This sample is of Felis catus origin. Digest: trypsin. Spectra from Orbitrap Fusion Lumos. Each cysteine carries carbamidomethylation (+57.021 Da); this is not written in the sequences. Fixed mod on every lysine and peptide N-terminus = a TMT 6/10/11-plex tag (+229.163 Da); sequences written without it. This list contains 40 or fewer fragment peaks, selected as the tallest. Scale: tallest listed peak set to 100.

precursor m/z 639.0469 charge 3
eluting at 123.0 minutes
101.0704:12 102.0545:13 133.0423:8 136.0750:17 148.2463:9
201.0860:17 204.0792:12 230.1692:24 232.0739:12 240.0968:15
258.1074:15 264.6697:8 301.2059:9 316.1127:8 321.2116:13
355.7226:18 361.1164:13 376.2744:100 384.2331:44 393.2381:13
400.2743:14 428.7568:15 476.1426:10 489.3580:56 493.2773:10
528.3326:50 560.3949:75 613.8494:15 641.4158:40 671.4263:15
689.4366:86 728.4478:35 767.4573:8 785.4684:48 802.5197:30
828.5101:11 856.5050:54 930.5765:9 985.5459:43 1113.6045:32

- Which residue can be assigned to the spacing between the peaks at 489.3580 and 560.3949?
  The distance between the peaks is 71.0369, which fits the residue mass of alanine (A), 71.0371.

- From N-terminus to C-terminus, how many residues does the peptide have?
  Residue count: 14.

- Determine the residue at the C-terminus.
  Lysine (K).

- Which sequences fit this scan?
  AVQLSGAEQLEALK
Certainty: 0.99

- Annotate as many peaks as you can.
  101.0704  Imm-Q
102.0545  Imm-E
201.0860  int(AE)
230.1692  tag ion
240.0968  int(EQ-H2O)
258.1074  int(EQ)
301.2059  b_1
376.2744  y_1
400.2743  b_2
489.3580  y_2
528.3326  b_3
560.3949  y_3
641.4158  b_4
671.4263  y_4-H2O
689.4366  y_4
728.4478  b_5
767.4573  b_6-H2O
785.4684  b_6
802.5197  y_5
828.5101  a_7
856.5050  b_7
930.5765  y_6
985.5459  b_8
1113.6045  b_9